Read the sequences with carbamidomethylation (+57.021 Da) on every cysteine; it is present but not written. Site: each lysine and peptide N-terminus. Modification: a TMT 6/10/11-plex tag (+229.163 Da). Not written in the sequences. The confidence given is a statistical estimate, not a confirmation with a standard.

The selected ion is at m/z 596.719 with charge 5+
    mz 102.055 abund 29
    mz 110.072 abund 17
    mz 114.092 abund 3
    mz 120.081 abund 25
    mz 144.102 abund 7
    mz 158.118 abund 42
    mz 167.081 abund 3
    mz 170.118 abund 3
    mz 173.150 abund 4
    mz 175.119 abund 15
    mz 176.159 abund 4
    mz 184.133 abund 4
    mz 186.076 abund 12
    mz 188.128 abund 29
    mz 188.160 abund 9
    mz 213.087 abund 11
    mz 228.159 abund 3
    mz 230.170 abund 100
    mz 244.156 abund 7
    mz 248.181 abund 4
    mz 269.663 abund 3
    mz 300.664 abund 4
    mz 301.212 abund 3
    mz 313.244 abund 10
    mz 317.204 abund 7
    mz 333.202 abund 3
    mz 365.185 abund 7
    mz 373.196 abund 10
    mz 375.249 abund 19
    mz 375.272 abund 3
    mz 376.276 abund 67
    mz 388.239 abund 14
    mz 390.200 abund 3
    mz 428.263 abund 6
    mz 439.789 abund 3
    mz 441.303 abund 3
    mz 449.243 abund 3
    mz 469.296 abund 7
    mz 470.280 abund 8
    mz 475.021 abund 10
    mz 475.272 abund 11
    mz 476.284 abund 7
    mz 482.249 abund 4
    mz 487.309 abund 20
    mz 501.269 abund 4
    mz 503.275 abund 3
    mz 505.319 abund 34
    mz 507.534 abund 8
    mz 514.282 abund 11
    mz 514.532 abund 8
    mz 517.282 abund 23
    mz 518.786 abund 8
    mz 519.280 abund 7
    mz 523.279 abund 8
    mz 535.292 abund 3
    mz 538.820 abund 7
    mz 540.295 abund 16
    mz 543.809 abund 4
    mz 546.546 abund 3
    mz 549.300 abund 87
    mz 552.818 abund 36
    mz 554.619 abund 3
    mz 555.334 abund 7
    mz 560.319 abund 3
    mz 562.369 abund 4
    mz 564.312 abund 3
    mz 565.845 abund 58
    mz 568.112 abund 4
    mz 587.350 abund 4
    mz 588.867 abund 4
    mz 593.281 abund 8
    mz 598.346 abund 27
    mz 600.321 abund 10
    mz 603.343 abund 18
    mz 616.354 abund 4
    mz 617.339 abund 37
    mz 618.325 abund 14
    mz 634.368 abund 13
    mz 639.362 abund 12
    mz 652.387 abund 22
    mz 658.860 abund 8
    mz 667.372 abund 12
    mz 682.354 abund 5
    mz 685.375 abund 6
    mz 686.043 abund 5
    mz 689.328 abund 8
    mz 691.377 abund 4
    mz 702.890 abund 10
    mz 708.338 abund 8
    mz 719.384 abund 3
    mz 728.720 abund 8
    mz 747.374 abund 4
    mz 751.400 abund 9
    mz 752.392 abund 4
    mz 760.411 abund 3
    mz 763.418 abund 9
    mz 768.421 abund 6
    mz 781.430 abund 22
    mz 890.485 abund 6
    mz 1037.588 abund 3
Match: SAETEKEM(ox)ANM(ox)KEEFEK
Estimated probability: 0.90
Elemental formula: C116[13C]16H215N25[15N]4O43S2
Matched intensity: 40%
Protein: Myosin-1 (Myh1, Q5SX40)
Taxon: Mus musculus
Neutral mass: 2978.559 Da
Order not shown by the fragments: M8-M11, K12-E13
Fragment assignments: 376.276 is y_1 | 505.319 is y_2 | 652.387 is y_3 | 781.430 is y_4 | 634.368 is y_6++ | 317.204 is b_1 | 388.239 is b_2 | 517.282 is b_3 | 618.325 is b_4 | 747.374 is b_5 | 552.818 is b_6++ | 617.339 is b_7++ | 487.309 is y_2-H2O | 244.156 is y_2-H2O++ | 763.418 is y_4-H2O | 600.321 is b_4-H2O | 543.809 is b_6-H2O++ | 616.354 is int(EKE) | 102.055 is imm E | 120.081 is imm F | 230.170 is intact tag

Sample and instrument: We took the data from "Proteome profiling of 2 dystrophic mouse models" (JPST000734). Sample species: Mus musculus. Enzyme: trypsin. Acquired on Q Exactive with HCD.